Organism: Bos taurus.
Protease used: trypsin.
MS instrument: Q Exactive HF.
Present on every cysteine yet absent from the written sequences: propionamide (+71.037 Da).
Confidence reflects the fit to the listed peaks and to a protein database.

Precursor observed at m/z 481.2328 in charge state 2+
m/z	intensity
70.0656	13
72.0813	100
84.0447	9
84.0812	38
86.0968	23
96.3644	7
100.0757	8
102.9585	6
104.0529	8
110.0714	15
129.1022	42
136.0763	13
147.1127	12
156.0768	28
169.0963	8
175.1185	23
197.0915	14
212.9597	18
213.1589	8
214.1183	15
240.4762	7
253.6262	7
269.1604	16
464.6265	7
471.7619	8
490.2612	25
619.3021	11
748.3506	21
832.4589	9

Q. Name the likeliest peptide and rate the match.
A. VNEESLDR [99%]

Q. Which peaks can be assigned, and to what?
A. 72.0813 (imm V), 84.0447 (imm E-H2O), 86.0968 (imm L/I), 175.1185 (y1), 197.0915 (b2-NH3), 214.1183 (b2), 490.2612 (y4), 619.3021 (y5), 748.3506 (y6)

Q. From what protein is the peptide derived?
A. BRISC complex subunit Abraxas 2 (ABRAXAS2, A6QLR3), residues 75 to 82.

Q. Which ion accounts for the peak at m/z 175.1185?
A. m/z 175.1185 is y1: the last residue (R), charge 1+.